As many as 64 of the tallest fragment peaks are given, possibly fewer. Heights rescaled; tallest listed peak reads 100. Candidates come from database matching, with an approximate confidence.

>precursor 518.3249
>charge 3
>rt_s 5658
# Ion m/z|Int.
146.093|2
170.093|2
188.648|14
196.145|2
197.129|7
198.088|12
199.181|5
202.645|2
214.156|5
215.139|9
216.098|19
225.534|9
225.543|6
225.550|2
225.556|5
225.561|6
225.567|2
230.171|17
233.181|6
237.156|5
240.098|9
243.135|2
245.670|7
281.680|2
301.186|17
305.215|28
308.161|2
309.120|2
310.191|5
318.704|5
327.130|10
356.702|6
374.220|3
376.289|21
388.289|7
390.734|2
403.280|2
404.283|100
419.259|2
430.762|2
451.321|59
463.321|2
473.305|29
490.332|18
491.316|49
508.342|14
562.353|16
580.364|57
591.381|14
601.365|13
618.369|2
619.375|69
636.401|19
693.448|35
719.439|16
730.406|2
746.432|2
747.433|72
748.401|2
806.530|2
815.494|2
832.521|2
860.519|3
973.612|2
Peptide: (tmtpro)-VSQQILEK(tmtpro)
Assignment confidence: 0.99
Modifications: a TMTpro tag on the N-terminus and a TMTpro tag on K8; Monoisotopic mass: 1551.9481 Da; Error: +3.0 ppm; Bond coverage: 7 of 7; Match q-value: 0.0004; Measured neutral mass: 1551.953 Da; Order not fixed by the main ion series: none
Peaks accounted for: 198.088 (internal SQ-H2O), 215.139 (internal LE-CO), 216.098 (internal SQ), 243.135 (internal LE), 281.680 (y2-H2O++), 305.215 (tag ion), 376.289 (a1), 404.283 (b1), 451.321 (y1), 463.321 (a2), 473.305 (b2-H2O), 491.316 (b2), 562.353 (y2-H2O), 580.364 (y2), 591.381 (a3), 601.365 (b3-H2O), 619.375 (b3), 693.448 (y3), 719.439 (a4), 730.406 (b4-NH3), 747.433 (b4), 806.530 (y4), 832.521 (a5), 860.519 (b5)

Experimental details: The material is from Rattus norvegicus. Experimental condition: material: whole brain. The digest was prepared with trypsin. Which instrument and fragmentation? Orbitrap Fusion and HCD.